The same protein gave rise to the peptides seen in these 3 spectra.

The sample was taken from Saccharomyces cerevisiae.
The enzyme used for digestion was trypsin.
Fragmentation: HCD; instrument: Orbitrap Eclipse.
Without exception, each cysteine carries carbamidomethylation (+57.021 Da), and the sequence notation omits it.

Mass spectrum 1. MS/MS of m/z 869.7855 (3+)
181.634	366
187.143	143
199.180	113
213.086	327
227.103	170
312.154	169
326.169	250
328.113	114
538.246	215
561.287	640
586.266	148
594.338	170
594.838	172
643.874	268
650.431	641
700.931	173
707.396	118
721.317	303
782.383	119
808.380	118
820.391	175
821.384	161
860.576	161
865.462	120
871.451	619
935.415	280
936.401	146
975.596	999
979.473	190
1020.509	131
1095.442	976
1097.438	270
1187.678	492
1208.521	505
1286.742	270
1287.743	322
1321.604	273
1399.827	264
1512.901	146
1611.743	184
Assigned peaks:
m/z 213.09: internal DP
m/z 227.10: internal PE
m/z 312.15: internal PDV
m/z 326.17: internal PLD
m/z 328.11: internal DPD
m/z 538.25: internal PLDPD
m/z 561.29: y5
m/z 594.34: b11^2
m/z 594.84: b11^2 13C
m/z 643.87: b12^2
m/z 650.43: b6
m/z 721.32: y6
m/z 808.38: y14-17^2
m/z 820.39: y7
m/z 860.58: b8
m/z 935.42: y8
m/z 975.60: b9
m/z 979.47: y17^2
m/z 1095.44: y9
m/z 1187.68: b11
m/z 1208.52: y10
m/z 1286.74: b12
m/z 1287.74: b12 13C
m/z 1321.60: y11
m/z 1399.83: b13
m/z 1512.90: b14
Sequences that fit:
1. VRPIALPLDPDVLICDVCPETSK | 0.99

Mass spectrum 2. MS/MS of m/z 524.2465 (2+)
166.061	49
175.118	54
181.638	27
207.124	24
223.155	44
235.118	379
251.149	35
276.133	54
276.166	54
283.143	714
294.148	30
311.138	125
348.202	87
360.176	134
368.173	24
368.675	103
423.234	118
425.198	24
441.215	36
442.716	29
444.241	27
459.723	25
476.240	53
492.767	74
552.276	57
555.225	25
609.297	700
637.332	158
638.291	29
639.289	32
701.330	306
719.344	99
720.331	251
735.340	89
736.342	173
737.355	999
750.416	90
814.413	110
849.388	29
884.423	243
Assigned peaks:
m/z 175.12: y1
m/z 276.13: internal FQ
m/z 276.17: y2
m/z 283.14: a2
m/z 311.14: b2
m/z 360.18: y6-18^2
m/z 423.23: y3
m/z 442.72: y7^2
m/z 552.28: y4
m/z 609.30: y5
m/z 719.34: y6-18
m/z 720.33: y6-17
m/z 737.36: y6
m/z 884.42: y7
Sequences that fit:
1. YFQGEFTR | 0.99

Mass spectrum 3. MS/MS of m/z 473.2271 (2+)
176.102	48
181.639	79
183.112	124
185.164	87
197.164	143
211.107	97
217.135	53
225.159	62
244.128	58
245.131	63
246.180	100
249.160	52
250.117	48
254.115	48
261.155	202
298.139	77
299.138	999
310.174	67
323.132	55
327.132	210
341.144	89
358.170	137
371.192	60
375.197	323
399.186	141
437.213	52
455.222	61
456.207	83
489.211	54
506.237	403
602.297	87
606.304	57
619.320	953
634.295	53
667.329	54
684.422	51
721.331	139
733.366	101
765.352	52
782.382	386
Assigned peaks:
m/z 217.14: internal LM-28
m/z 244.13: y2-17
m/z 245.13: internal LM
m/z 261.16: y2
m/z 299.14: a2
m/z 327.13: b2
m/z 358.17: y3-17
m/z 375.20: y3
m/z 489.21: y4-17
m/z 506.24: y4
m/z 602.30: y5-17
m/z 619.32: y5
m/z 765.35: y6-17
m/z 782.38: y6
Sequences that fit:
1. YYLMNNK | 0.99

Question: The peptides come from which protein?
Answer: Phosphatidylinositol 3-kinase VPS34 (VPS34, P22543).

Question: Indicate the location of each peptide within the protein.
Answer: YFQGEFTR (169-176), YYLMNNK (332-338), VRPIALPLDPDVLICDVCPETSK (576-598).

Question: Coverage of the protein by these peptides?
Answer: The covered part amounts to 38 of 875 residues (4%).